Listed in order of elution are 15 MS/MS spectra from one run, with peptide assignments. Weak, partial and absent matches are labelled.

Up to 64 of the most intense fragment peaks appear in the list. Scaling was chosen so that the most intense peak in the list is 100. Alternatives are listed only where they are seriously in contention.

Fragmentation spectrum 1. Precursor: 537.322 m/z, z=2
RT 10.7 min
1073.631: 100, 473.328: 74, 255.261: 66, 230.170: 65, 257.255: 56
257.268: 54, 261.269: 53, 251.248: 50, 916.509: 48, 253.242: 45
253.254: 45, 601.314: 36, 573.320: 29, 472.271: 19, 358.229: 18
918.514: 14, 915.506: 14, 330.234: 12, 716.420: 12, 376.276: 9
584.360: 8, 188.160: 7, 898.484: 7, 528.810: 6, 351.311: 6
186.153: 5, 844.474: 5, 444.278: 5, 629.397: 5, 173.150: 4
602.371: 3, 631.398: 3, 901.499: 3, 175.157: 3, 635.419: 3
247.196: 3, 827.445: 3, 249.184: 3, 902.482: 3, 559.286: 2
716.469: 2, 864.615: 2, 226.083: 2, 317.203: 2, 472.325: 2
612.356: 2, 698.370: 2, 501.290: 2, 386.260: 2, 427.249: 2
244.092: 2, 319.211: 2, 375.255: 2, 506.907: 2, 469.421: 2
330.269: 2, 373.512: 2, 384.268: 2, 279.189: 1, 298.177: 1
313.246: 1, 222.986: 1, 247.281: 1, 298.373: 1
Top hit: unknown

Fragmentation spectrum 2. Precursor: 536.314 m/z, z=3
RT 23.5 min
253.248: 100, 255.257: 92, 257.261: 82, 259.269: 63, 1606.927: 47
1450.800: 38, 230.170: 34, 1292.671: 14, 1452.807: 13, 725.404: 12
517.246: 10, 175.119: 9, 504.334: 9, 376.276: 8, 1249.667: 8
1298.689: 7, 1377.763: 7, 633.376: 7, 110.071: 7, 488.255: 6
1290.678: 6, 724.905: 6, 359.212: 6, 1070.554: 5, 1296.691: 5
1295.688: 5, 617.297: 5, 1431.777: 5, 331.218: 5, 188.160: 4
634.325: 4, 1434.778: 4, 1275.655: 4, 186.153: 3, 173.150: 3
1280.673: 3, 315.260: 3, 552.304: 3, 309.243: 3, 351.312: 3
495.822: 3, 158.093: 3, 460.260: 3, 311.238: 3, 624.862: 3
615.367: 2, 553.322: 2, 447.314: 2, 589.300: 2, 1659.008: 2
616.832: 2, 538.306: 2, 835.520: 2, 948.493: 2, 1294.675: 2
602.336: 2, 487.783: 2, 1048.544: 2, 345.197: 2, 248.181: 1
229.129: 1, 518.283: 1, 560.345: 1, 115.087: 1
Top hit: [TMT6plex]-EEEK[TMT6plex]EGAK[TMT6plex]
Estimated probability: 0.85
Could also be: none in contention
Peak labels: y1 = 376.276, y2 = 447.314, y3 = 504.334, y4 = 633.376, y5++ = 495.822, y6++ = 560.345, y7++ = 624.862, b1 = 359.212, b2 = 488.255, b3 = 617.297, b4++ = 487.783, b5++ = 552.304, y4-H2O = 615.367, a1 = 331.218, a2 = 460.260, a3 = 589.300, precursor = 1606.927, tag ion = 230.170

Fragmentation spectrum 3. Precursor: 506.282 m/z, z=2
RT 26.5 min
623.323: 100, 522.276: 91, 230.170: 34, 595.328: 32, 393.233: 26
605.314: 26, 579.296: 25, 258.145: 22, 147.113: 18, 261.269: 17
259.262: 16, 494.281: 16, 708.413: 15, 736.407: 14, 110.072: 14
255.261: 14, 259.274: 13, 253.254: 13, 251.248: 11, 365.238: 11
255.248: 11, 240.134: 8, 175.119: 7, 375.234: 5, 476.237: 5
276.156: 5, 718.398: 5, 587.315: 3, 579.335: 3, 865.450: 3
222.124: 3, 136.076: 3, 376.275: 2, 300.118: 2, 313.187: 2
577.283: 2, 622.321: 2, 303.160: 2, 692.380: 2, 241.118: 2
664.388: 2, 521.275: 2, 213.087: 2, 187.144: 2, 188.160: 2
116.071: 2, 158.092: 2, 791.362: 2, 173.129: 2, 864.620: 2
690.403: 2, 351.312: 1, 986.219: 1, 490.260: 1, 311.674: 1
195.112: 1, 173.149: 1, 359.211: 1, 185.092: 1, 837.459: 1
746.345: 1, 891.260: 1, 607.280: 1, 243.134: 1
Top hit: no confident match

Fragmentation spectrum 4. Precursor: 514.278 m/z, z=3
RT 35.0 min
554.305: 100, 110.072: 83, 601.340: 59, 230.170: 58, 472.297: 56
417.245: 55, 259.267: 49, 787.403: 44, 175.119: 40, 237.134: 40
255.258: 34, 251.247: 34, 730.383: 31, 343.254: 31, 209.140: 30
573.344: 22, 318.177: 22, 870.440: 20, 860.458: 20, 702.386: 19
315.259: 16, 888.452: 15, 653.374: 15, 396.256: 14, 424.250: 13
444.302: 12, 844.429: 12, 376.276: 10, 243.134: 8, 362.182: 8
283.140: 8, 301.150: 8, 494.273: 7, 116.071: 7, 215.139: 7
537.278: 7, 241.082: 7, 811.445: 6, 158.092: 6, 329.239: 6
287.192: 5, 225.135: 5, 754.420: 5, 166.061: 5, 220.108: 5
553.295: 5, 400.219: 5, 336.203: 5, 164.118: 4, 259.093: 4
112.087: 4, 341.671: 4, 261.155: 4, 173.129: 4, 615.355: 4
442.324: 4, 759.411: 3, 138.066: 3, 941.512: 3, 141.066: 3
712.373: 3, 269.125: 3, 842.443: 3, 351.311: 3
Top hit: unassigned

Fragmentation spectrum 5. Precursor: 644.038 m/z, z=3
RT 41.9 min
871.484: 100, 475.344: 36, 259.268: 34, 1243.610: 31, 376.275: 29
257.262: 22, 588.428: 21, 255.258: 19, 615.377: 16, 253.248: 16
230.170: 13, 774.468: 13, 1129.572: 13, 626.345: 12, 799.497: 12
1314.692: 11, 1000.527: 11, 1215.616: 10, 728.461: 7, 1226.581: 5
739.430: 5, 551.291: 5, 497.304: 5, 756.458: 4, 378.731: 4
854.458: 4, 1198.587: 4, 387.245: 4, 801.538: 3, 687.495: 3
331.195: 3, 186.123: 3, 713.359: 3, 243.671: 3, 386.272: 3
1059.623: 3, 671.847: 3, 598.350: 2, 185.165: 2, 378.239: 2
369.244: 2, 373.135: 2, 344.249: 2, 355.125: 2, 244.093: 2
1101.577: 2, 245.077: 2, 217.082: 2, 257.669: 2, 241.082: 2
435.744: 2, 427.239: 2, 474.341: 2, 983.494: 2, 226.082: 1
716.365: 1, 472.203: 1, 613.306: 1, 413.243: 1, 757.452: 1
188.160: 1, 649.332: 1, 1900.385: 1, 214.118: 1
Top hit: not identified

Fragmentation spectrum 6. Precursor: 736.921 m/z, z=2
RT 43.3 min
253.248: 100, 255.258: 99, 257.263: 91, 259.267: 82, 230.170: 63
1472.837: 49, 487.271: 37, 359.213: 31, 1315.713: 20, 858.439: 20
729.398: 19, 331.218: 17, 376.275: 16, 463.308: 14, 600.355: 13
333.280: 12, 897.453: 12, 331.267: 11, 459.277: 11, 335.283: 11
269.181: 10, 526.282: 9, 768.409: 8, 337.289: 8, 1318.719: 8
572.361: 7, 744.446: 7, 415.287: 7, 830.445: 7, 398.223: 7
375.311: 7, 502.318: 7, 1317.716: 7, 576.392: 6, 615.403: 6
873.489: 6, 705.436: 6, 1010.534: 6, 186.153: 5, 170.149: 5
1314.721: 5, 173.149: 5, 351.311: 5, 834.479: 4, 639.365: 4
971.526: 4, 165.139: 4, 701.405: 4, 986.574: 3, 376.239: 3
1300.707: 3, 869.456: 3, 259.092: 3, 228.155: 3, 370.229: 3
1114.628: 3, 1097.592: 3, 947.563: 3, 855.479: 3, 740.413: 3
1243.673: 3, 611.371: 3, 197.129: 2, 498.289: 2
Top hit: [TMT6plex]-YVFEEISK[TMT6plex]
Estimated probability: 0.60
Could also be: none in contention
Peak labels: y1 = 376.275, y2 = 463.308, y3 = 576.392, y4 = 705.436, y5 = 834.479, b3 = 639.365, b4 = 768.409, b5 = 897.453, b6 = 1010.534, b7 = 1097.592, a3 = 611.371, a4 = 740.413, a5 = 869.456, precursor = 1472.837, tag ion = 230.170

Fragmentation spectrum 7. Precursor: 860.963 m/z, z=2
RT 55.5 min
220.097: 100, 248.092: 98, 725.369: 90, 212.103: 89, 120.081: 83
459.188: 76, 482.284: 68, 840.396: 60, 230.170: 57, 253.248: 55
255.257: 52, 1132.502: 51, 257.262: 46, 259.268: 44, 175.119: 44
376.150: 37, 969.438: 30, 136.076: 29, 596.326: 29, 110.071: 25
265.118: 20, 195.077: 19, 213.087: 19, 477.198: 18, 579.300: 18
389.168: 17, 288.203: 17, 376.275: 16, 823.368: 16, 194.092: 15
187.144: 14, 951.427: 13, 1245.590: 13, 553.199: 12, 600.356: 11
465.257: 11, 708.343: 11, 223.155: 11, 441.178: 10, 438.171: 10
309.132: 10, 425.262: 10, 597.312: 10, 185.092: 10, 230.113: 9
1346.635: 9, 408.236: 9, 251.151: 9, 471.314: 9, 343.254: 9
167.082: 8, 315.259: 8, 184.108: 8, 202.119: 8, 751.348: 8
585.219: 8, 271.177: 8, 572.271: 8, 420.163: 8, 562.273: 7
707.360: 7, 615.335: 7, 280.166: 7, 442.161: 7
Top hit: not identified

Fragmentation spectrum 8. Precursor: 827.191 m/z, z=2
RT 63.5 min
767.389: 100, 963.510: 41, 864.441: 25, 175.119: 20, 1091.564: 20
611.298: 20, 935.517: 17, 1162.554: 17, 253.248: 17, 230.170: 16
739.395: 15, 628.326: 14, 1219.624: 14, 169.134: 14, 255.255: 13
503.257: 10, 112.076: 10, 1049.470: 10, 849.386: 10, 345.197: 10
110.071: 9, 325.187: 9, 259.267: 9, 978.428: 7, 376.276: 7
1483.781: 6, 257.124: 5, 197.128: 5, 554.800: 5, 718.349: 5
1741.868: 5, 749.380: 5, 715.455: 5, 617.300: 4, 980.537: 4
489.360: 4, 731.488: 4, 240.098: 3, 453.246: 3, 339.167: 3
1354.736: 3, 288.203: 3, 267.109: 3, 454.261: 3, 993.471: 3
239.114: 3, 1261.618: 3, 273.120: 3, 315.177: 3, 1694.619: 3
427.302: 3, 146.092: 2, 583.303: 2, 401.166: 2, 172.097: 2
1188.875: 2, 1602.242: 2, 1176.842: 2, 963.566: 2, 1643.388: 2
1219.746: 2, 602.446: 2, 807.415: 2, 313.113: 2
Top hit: not identified

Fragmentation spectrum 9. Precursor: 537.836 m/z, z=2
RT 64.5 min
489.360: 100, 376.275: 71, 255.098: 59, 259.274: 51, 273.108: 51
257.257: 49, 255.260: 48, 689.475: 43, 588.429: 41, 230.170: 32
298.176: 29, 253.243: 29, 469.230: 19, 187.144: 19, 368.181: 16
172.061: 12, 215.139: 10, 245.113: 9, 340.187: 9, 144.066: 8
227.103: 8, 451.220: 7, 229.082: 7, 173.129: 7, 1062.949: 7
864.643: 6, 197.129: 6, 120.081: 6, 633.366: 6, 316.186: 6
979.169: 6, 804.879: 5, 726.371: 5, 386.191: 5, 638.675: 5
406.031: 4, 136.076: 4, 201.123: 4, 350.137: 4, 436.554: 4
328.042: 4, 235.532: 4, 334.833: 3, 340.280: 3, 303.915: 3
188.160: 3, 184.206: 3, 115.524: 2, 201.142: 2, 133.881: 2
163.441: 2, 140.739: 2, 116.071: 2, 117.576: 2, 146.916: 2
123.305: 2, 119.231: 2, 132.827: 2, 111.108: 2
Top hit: [Acetyl]-ITELSLK[TMT6plex]
Estimated probability: 0.25
Could also be: none in contention
Peak labels: y1 = 376.275, y2 = 489.360, y4 = 689.475, b3 = 386.191, b3-H2O = 368.181, tag ion = 230.170

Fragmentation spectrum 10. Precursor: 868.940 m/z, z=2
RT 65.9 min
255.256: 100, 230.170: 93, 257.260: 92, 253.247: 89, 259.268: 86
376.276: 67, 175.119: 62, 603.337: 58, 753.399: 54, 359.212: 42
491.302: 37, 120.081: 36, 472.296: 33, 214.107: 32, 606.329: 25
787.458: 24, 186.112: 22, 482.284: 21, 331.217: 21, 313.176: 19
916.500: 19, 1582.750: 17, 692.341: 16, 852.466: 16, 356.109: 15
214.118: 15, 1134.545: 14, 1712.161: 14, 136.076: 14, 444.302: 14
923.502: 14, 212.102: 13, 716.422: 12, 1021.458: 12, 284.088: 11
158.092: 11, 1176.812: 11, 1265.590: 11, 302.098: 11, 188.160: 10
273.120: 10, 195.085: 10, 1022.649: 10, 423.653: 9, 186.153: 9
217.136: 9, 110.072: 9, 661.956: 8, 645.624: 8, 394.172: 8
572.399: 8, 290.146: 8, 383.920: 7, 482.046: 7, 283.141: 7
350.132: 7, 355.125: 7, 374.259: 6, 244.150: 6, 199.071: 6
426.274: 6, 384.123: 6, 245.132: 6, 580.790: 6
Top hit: [TMT6plex]-ELMLAEESAMLDR
Estimated probability: 0.98
Could also be: none in contention
Peak labels: y1 = 175.119, y2 = 290.146, y6 = 692.341, y9 = 1021.458, y10 = 1134.545, y11 = 1265.590, b1 = 359.212, b2 = 472.296, b3 = 603.337, b4 = 716.422, b5 = 787.458, b6 = 916.500, y1-NH3 = 158.092, y2-NH3 = 273.120, a1 = 331.217, a2 = 444.302, tag ion = 230.170

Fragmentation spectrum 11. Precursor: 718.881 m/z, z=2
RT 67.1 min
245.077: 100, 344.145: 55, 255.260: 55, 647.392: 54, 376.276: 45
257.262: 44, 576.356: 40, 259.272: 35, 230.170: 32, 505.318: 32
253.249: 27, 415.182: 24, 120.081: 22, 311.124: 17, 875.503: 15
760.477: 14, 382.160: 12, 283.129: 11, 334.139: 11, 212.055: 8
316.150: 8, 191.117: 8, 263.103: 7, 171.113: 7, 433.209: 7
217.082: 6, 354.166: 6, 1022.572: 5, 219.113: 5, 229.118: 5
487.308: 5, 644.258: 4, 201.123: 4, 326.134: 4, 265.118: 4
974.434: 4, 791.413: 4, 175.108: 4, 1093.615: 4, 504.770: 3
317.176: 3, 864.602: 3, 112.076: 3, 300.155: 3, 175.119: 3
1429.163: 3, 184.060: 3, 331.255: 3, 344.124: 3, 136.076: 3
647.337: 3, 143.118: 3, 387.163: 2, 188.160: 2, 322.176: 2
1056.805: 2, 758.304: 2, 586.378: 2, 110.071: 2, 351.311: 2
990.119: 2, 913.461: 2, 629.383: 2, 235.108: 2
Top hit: no peptide assigned

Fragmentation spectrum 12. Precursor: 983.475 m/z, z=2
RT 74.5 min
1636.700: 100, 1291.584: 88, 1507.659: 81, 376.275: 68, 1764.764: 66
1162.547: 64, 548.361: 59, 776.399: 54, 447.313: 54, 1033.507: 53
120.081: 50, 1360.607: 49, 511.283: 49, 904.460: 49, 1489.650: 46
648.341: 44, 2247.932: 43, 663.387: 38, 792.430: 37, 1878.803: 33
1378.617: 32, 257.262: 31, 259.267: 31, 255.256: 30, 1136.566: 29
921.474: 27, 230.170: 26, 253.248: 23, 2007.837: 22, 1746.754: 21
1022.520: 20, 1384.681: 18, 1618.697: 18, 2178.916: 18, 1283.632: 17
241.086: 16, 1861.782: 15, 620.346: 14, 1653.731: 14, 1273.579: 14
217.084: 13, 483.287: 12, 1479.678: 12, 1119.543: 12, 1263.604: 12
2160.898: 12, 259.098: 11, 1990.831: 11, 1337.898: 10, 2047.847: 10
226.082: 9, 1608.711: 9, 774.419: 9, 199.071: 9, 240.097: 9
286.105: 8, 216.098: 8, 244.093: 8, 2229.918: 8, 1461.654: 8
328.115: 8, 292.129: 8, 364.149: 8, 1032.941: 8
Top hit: unidentified
Part of the spectrum fits: [TMT6plex]-SGHHQQEEESEEQNEGNSVLSGFSSEFLAQTFNTEEDTAK[TMT6plex], charge 5, m/z 983.86; its peaks: y1 = 376.275, y2 = 447.313, b3 = 511.283, y3 = 548.361, b4 = 648.341, y4 = 663.387, b5 = 776.399, y5 = 792.430, b6 = 904.460, y6 = 921.474, y7 = 1022.520, b7 = 1033.507, y8 = 1136.566, b8 = 1162.547, y9 = 1283.632, b9 = 1291.584, b10 = 1378.617, y10 = 1384.681, b11 = 1507.659, b12 = 1636.700, b13 = 1764.764, b14 = 1878.803, b15 = 2007.837, b17 = 2178.916

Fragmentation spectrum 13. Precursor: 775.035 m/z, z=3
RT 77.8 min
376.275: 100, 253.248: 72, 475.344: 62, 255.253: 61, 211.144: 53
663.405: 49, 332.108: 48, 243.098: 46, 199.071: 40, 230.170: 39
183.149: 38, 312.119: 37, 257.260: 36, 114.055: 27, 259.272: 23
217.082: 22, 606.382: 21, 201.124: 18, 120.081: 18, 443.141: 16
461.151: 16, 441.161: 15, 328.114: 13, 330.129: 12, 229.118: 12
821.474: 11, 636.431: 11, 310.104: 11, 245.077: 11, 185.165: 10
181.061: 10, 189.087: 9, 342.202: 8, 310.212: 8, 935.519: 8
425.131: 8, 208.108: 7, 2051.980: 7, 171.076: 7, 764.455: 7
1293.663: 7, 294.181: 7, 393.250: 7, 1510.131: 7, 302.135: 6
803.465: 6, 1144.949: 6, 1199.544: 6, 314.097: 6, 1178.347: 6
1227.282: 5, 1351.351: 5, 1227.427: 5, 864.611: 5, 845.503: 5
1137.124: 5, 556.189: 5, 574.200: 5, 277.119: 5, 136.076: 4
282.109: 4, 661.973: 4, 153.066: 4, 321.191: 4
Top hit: [+42.0106]-AESEDIQPLVC[+45.9877]DNGTGMVK[+229.1629]
Estimated probability: 0.90
Could also be: none in contention
Peak labels: y1 = 376.275, y2 = 475.344, y3 = 606.382, y4 = 663.405, y5 = 764.455, y6 = 821.474, y7 = 935.519, y9 = 1199.544, b1 = 114.055, b2 = 243.098, b3 = 330.129, b5 = 574.200, y6-H2O = 803.465, b3-H2O = 312.119, b4-H2O = 441.161, b5-H2O = 556.189, a3 = 302.135, int. PLV = 310.212, int. SED-H2O = 314.097, int. SED = 332.108, int. ESED = 461.151, tag ion = 230.170

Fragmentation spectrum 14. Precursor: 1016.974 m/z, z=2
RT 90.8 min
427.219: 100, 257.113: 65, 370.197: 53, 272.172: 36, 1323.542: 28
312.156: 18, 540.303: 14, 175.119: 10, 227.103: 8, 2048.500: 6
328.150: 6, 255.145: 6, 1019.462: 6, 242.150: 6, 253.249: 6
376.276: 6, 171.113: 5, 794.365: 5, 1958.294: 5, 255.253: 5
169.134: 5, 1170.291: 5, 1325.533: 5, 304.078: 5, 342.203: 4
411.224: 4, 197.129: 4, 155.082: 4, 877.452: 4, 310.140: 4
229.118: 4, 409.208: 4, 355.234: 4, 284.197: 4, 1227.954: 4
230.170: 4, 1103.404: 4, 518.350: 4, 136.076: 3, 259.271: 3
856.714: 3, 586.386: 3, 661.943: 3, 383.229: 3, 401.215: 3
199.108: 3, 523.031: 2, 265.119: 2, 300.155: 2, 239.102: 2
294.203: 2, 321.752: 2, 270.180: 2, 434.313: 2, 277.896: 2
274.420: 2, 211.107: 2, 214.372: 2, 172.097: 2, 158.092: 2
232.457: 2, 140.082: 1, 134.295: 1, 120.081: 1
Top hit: none found

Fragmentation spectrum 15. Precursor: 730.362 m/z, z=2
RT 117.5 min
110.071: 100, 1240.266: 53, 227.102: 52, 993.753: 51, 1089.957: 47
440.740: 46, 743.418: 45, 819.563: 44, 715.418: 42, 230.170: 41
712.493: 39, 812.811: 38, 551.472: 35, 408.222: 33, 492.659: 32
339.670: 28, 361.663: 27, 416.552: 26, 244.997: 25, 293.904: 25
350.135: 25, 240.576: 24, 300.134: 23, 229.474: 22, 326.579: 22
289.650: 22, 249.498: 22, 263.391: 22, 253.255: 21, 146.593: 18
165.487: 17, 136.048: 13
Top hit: unassigned

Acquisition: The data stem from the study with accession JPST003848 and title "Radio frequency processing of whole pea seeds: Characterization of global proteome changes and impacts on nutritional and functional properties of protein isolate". The analysed material came from Lathyrus oleraceus subsp. oleraceus. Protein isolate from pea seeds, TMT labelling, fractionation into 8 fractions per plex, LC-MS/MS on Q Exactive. Conditions of this sample: material: seed protein isolate. Peptides were produced with trypsin as the protease. Acquired on Q Exactive.